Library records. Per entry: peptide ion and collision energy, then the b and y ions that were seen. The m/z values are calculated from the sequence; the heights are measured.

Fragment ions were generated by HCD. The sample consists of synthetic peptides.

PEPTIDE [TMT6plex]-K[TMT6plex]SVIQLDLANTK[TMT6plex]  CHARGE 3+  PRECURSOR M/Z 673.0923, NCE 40
* 294.218/30 "b1^2"
* 337.734/190 "b2^2"
* 376.276/210 "y1"
* 387.268/480 "b3^2"
* 443.810/350 "b4^2"
* 477.323/210 "y2"
* 507.839/580 "b5^2"
* 564.381/100 "b6^2"
* 587.428/70 "b1"
* 591.366/300 "y3"
* 621.895/1000 "b7^2"
* 662.403/340 "y4"
* 674.460/80 "b2"
* 678.437/90 "b8^2"
* 713.955/40 "b9^2"
* 770.977/20 "b10^2"
* 773.529/140 "b3"
* 775.488/190 "y5"
* 886.613/120 "b4"
* 890.514/170 "y6"
* 1003.599/90 "y7"
* 1014.671/90 "b5"
* 1127.755/20 "b6"
* 1131.657/40 "y8"
* 1242.782/100 "b7"
* 1244.741/20 "y9"
* 1355.866/10 "b8"

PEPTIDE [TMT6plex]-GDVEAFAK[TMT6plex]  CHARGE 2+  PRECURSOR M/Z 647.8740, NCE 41
* 287.192/100 "b1"
* 376.276/390 "y1"
* 402.219/1000 "b2"
* 447.313/360 "y2"
* 501.287/240 "b3"
* 594.381/250 "y3"
* 630.330/680 "b4"
* 665.418/280 "y4"
* 701.367/510 "b5"
* 794.461/130 "y5"
* 848.435/330 "b6"
* 893.529/140 "y6"
* 919.472/140 "b7"
* 1008.556/30 "y7"

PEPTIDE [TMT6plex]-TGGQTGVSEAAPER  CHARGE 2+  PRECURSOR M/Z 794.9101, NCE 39
* 175.119/1000 "y1"
* 331.218/333 "b1"
* 388.239/143 "b2"
* 401.214/476 "y3"
* 445.261/143 "b3"
* 472.251/190 "y4"
* 543.289/619 "y5"
* 573.319/286 "b4"
* 672.331/95 "y6"
* 674.367/143 "b5"
* 731.389/286 "b6"
* 759.363/143 "y7"
* 830.457/286 "b7"
* 858.432/48 "y8"
* 915.453/143 "y9"
* 917.489/95 "b8"
* 1016.501/143 "y10"
* 1046.532/238 "b9"
* 1117.569/238 "b10"
* 1188.606/286 "b11"
* 1201.581/48 "y12"
* 1258.602/190 "y13"
* 1414.701/95 "b13"

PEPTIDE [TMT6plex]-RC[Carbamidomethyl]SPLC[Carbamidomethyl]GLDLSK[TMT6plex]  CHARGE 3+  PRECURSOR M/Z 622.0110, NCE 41
* 193.639/40 "b1^2"
* 273.655/50 "b2^2"
* 317.171/120 "b3^2"
* 365.697/100 "b4^2"
* 376.276/530 "y1"
* 386.271/90 "b1"
* 422.239/170 "b5^2"
* 463.308/1000 "y2"
* 502.254/290 "b6^2"
* 530.765/370 "b7^2"
* 546.302/20 "b2"
* 576.392/680 "y3"
* 587.307/100 "b8^2"
* 633.334/70 "b3"
* 644.821/870 "b9^2"
* 691.419/590 "y4"
* 701.363/60 "b10^2"
* 730.387/50 "b4"
* 744.879/30 "b11^2"
* 804.503/100 "y5"
* 843.471/130 "b5"
* 861.524/220 "y6"
* 1003.501/40 "b6"
* 1021.555/140 "y7"
* 1060.523/160 "b7"
* 1173.607/30 "b8"
* 1231.692/30 "y9"
* 1288.634/170 "b9"
* 1401.718/10 "b10"

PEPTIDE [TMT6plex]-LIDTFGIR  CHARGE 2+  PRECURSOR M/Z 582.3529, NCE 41
* 175.119/950 "y1"
* 288.203/50 "y2"
* 343.254/490 "b1"
* 345.224/80 "y3"
* 456.338/200 "b2"
* 492.293/100 "y4"
* 571.365/780 "b3"
* 593.341/1000 "y5"
* 672.413/440 "b4"
* 708.367/120 "y6"
* 819.481/140 "b5"
* 821.452/170 "y7"
* 876.503/370 "b6"

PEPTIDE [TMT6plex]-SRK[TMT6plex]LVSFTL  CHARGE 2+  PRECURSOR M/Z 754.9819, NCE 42
* 132.102/235 "y1"
* 233.150/588 "y2"
* 317.202/282 "b1"
* 472.326/694 "b4^2"
* 473.303/941 "b2"
* 521.860/518 "b5^2"
* 565.377/1000 "b6^2"
* 638.911/412 "b7^2"
* 689.435/365 "b8^2"
* 1036.660/259 "y7"
* 1042.714/82 "b5"
* 1192.761/165 "y8"

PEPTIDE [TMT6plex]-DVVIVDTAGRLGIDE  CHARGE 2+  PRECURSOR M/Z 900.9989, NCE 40
* 148.060/10 "y1"
* 263.087/80 "y2"
* 345.197/1000 "b1"
* 444.266/630 "b2"
* 543.334/610 "b3"
* 546.277/20 "y5"
* 656.418/370 "b4"
* 702.378/20 "y6"
* 713.417/40 "b12^2"
* 755.486/110 "b5"
* 759.400/30 "y7"
* 769.959/10 "b13^2"
* 827.472/80 "b14^2"
* 830.437/40 "y8"
* 870.513/180 "b6"
* 931.484/310 "y9"
* 971.561/30 "b7"
* 1042.598/20 "b8"
* 1046.511/50 "y10"
* 1099.620/20 "b9"
* 1145.580/80 "y11"
* 1258.664/70 "y12"
* 1357.732/40 "y13"
* 1456.801/40 "y14"

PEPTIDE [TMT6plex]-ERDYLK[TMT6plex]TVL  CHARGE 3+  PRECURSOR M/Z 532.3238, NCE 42
* 132.102/180 "y1"
* 231.170/330 "y2"
* 258.161/240 "b2^2"
* 315.674/1000 "b3^2"
* 332.218/20 "y3"
* 359.213/150 "b1"
* 397.206/100 "b4^2"
* 453.748/80 "b5^2"
* 515.314/60 "b2"
* 540.829/120 "y7^2"
* 618.879/140 "y8^2"
* 630.341/170 "b3"
* 632.377/130 "b6^2"
* 682.901/40 "b7^2"
* 689.476/190 "y4"
* 793.404/40 "b4"
* 802.560/50 "y5"
* 906.488/140 "b5"
* 965.623/50 "y6"
* 1080.650/40 "y7"

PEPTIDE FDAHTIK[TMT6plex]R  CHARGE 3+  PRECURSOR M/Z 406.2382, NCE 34
* 175.119/210 "y1"
* 263.103/120 "b2"
* 266.692/20 "y2^2"
* 323.234/50 "y3^2"
* 373.758/330 "y4^2"
* 442.287/320 "y5^2"
* 477.806/710 "y6^2"
* 535.319/1000 "y7^2"
* 746.509/30 "y4"

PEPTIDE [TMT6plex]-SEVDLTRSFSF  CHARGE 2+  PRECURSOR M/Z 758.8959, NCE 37
* 166.086/80 "y1"
* 253.118/160 "y2"
* 317.202/120 "b1"
* 429.229/20 "y7^2"
* 446.245/280 "b2"
* 515.790/170 "b7^2"
* 545.313/250 "b3"
* 559.306/60 "b8^2"
* 632.840/70 "b9^2"
* 643.320/50 "y5"
* 660.340/1000 "b4"
* 676.356/160 "b10^2"
* 744.367/100 "y6"
* 773.424/340 "b5"
* 857.452/680 "y7"
* 874.472/150 "b6"
* 972.479/100 "y8"
* 1071.547/160 "y9"
* 1200.589/80 "y10"

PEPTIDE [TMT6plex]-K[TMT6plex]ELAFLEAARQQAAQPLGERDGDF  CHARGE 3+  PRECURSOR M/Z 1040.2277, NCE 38
* 166.086/83 "y1"
* 358.739/214 "b2^2"
* 415.281/191 "b3^2"
* 450.800/429 "b4^2"
* 524.334/595 "b5^2"
* 580.876/429 "b6^2"
* 587.428/512 "b1"
* 609.263/393 "y5"
* 645.397/1000 "b7^2"
* 680.916/512 "b8^2"
* 716.471/524 "b2"
* 794.485/333 "b10^2"
* 795.327/226 "y7"
* 829.555/238 "b3"
* 858.514/167 "b11^2"
* 900.592/262 "b4"
* 915.448/548 "y17^2"
* 922.543/202 "b12^2"
* 958.062/262 "b13^2"
* 993.580/417 "b14^2"
* 1005.464/691 "y9"
* 1047.660/226 "b5"
* 1057.610/774 "b15^2"
* 1106.136/119 "b16^2"
* 1160.744/191 "b6"
* 1162.678/167 "b17^2"
* 1191.189/107 "b18^2"
* 1202.106/143 "y22^2"
* 1204.559/202 "y11"
* 1255.710/167 "b19^2"
* 1266.628/179 "y23^2"
* 1275.596/179 "y12"
* 1289.787/322 "b7"
* 1531.714/107 "y14"

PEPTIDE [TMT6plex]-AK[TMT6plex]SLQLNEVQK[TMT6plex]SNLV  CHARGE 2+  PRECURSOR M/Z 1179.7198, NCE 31
* 658.465/247 "b2"
* 745.497/86 "b3"
* 789.503/172 "y5"
* 858.581/161 "b4"
* 917.562/301 "y6"
* 964.101/602 "b11^2"
* 986.640/258 "b5"
* 1007.617/398 "b12^2"
* 1016.630/161 "y7"
* 1029.620/194 "y14^2"
* 1064.638/1000 "b13^2"
* 1099.724/140 "b6"
* 1121.180/925 "b14^2"
* 1213.767/161 "b7"
* 1259.716/151 "y9"
* 1342.809/194 "b8"
* 1372.800/161 "y10"
* 1441.878/237 "b9"
* 1500.858/118 "y11"
* 1700.974/118 "y13"